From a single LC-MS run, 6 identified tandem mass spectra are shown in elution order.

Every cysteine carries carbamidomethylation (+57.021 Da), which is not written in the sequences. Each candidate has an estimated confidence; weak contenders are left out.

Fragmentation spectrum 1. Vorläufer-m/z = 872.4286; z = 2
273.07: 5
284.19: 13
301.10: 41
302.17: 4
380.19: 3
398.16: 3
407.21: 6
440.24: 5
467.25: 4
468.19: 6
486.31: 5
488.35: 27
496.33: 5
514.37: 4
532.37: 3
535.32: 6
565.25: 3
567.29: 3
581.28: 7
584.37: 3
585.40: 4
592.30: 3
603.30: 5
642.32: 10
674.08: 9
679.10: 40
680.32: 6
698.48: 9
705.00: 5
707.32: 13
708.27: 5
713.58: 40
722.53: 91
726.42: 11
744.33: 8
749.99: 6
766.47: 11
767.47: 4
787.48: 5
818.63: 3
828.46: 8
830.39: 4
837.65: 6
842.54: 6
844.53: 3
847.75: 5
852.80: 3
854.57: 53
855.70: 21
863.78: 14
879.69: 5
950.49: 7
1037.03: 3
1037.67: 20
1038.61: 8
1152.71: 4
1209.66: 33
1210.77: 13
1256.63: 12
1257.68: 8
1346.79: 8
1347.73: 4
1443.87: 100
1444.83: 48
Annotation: b2-NH3 (284.19); b2 (301.10); b3-H2O (380.19); b3 (398.16); y4 (488.35); b4 (535.32); y5-H2O (585.40); b5 (592.30); y5 (603.30); y12 2+ (674.08); b6 (707.32); b6 isotope (708.27); y13-H2O 2+ (713.58); y13 2+ (722.53); y6 (766.47); y6 isotope (767.47); p-H2O 2+ (863.78); y7 (879.69); y9 (1037.67); y9 isotope (1038.61); y10 (1152.71); y11 (1209.66); y11 isotope (1210.77); b11 (1256.63); b11 isotope (1257.68); y12 (1346.79); y12 isotope (1347.73); y13 (1443.87); y13 isotope (1444.83)
Possible peptides:
1. YHPHGDSAIYDTLVR, 99%
Modified residues: none; Calculated monoisotopic mass: 1742.8376 Da; Mass error: +2.9 ppm; Bonds covered: 9 of 14; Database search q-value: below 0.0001; Protein's organism: Cutibacterium granulosum; Order taken from the database: Y1-H2, S7-A8, T12-R15

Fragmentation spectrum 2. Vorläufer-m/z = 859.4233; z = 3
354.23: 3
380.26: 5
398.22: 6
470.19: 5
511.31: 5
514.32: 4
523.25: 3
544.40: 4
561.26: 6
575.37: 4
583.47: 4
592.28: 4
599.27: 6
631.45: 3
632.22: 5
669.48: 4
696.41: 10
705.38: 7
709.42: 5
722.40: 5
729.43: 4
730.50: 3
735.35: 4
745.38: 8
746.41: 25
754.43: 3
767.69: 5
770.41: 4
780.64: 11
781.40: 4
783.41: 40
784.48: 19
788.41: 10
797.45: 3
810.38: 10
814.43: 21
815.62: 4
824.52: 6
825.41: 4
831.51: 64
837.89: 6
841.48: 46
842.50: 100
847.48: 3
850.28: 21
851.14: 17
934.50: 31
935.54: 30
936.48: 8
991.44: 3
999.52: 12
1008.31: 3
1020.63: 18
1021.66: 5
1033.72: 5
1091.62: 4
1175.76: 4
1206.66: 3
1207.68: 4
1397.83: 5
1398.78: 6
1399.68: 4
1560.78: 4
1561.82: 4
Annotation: b4-H2O (354.23); b5-NH3 (470.19); y4 (523.25); y5 (709.42); y13 2+ (780.64); b8-H2O (797.45); y6 (810.38); y14 2+ (837.89); b18 2+ (934.50); b10-H2O (999.52); y8 (1020.63); y8 isotope (1021.66); y10 (1206.66)
Possible peptides:
1. QATADVTQSDPQKDAPITWQYGR, 90%
Modified residues: none; Calculated monoisotopic mass: 2575.2303 Da; Mass error: +6.9 ppm; Bonds covered: 7 of 22; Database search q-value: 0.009; Order taken from the database: Q1-S9, P11-K13, D14-A15, P16-I17, Q20-R23

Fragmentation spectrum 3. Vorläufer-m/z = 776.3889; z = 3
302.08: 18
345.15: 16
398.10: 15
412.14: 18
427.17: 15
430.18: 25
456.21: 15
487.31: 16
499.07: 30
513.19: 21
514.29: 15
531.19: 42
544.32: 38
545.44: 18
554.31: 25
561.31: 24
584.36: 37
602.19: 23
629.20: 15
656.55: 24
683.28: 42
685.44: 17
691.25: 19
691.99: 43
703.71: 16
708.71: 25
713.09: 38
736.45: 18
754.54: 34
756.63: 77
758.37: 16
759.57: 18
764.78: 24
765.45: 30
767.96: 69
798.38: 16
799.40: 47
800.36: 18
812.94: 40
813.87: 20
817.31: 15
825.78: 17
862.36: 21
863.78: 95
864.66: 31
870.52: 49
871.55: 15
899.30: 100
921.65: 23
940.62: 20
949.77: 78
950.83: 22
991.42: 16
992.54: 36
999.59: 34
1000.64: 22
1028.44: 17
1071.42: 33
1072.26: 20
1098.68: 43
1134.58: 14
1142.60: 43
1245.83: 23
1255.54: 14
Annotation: b3 (302.08); y3 (345.15); b4-H2O (412.14); y4-NH3 (427.17); b4 (430.18); b5-H2O (513.19); b5 (531.19); b6 (602.19); y12 2+ (656.55); y13 2+ (713.09); y14 2+ (756.63); b8-H2O (798.38); b15 2+ (799.40); y15 2+ (812.94); y16 2+ (863.78); y17 2+ (899.30); y18 2+ (949.77); y20 2+ (1071.42)
Possible peptides:
1. ADDQTATLSLDVTHEGQTVLGR, 99%
Modified residues: none; Calculated monoisotopic mass: 2326.1401 Da; Mass error: +2.1 ppm; Bonds covered: 11 of 21; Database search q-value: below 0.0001; Order taken from the database: A1-D2, D11-E15, G16-V19, L20-R22

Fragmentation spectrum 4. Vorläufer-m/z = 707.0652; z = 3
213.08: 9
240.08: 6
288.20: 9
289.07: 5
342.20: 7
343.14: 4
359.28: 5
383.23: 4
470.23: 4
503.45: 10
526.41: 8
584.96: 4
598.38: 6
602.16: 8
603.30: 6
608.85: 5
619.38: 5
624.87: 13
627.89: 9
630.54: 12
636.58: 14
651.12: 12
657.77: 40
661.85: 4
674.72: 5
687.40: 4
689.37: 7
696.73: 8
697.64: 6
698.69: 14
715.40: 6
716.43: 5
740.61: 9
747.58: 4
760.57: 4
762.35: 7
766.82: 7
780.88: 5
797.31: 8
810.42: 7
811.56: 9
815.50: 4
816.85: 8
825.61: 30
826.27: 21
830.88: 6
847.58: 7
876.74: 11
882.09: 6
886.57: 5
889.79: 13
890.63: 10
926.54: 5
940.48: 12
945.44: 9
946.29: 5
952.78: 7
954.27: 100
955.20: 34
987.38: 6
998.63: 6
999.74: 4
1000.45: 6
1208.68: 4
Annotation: b2 (213.08); y3 (359.28); b4 (470.23); y17-H2O 3+ (630.54); y17 3+ (636.58); b14 2+ (766.82); b8-NH3 (810.42); y15-H2O 2+ or y15-NH3 2+ (816.85); y15 2+ (825.61); y16 2+ (889.79); b9 (940.48); y17-H2O 2+ or y17-NH3 2+ (945.44); y17 2+ (954.27)
Possible peptides:
1. LVEQGNSVIVIEHNLDVIK, 99%
Modified residues: none; Calculated monoisotopic mass: 2118.1685 Da; Mass error: +2.5 ppm; Bonds covered: 6 of 18; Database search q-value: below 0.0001; Protein's organism: Cutibacterium granulosum; Order taken from the database: L1-V2, G5-I9, V10-N14, L15-D16, V17-K19

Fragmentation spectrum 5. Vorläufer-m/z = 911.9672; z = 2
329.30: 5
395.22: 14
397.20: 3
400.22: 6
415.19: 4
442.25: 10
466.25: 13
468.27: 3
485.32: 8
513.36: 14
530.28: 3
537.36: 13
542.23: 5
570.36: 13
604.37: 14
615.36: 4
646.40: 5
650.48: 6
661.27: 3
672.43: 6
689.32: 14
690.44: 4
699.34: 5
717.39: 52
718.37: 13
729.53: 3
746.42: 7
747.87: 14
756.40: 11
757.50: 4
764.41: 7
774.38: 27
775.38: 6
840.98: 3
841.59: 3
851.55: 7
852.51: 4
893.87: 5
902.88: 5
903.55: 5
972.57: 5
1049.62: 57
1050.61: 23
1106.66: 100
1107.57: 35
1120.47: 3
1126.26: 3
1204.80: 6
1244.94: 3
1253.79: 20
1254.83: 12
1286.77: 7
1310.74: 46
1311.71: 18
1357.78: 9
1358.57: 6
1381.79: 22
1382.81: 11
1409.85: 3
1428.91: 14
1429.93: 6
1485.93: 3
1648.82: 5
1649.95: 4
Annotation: b3 (329.30); y3 (395.22); b4 (442.25); y4 (466.25); a5 (485.32); b5 (513.36); y5 (537.36); b6 (570.36); y6 (650.48); a7 (689.32); b7-H2O (699.34); b7 (717.39); b7 isotope (718.37); y15 2+ (747.87); b8-H2O (756.40); b8-H2O isotope (757.50); y7 (764.41); b8 (774.38); b8 isotope (775.38); y16 2+ (840.98); y8 (851.55); y8 isotope (852.51); b10 (972.57); y10 (1049.62); y10 isotope (1050.61); y11 (1106.66); y11 isotope (1107.57); y12 (1253.79); y12 isotope (1254.83); b13 (1286.77); y13 (1310.74); y13 isotope (1311.71); b14 (1357.78); y14 (1381.79); y14 isotope (1382.81); b15 (1428.91); b15 isotope (1429.93); b16 (1485.93); b17 (1648.82); b17 isotope (1649.95)
Possible peptides:
1. AAWIAGFGPTSNLAAGYR, 99%
Modified residues: none; Calculated monoisotopic mass: 1821.9162 Da; Mass error: +2.0 ppm; Bonds covered: 15 of 17; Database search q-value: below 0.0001; Order taken from the database: P9-T10

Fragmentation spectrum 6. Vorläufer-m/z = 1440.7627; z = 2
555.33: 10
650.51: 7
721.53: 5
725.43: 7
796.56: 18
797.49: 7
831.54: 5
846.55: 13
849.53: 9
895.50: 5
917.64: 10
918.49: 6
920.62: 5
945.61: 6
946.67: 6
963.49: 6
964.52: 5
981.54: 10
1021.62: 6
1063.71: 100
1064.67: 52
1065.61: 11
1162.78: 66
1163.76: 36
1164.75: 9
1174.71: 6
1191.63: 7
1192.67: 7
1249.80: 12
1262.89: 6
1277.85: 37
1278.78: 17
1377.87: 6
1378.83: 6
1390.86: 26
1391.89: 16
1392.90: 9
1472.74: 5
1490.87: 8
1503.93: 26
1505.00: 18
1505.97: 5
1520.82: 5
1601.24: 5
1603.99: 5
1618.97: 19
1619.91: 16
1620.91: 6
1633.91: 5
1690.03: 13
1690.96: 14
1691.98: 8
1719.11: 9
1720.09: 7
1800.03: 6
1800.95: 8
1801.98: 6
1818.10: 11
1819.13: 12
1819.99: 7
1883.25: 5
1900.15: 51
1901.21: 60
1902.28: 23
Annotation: y5 (555.33); y7 (725.43); y8 or b7 (796.56); b8-H2O (849.53); y9 (895.50); b9-H2O (963.49); b9 (981.54); y11 (1063.71); y11 isotope (1064.67); y12 (1162.78); y12 isotope (1163.76); b11-NH3 (1174.71); b11 (1191.63); b12 (1262.89); y13 (1277.85); y13 isotope (1278.78); b13 (1377.87); b13 isotope (1378.83); y14 (1390.86); y14 isotope (1391.89); b14-H2O (1472.74); b14 (1490.87); y15 (1503.93); y15 isotope (1505.00); b15 (1603.99); y16 (1618.97); y16 isotope (1619.91); y17 (1690.03); y17 isotope (1690.96); b16 (1719.11); b16 isotope (1720.09); b17-H2O (1800.03); b17-NH3 (1800.95); b17-NH3 isotope (1801.98); b17 (1818.10); b17 isotope (1819.13); y19-NH3 (1883.25); y19 (1900.15); y19 isotope (1901.21)
Possible peptides:
1. LFFAESTANPLADILDVPAVAAVAHEAK, 90%
Modified residues: none; Calculated monoisotopic mass: 2879.5069 Da; Mass error: +1.4 ppm; Bonds covered: 11 of 27; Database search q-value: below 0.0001; Order taken from the database: L1-N9, P10-L11, P18-A19, V20-A21, A22-V23, A24-K28

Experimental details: Species: Cutibacterium granulosum DSM 20700. The digesting enzyme was trypsin. Mass spectrometer: Orbitrap Fusion Lumos. Fragmentation method: CID. MS2 resolution: low (0.5 m/z tolerance).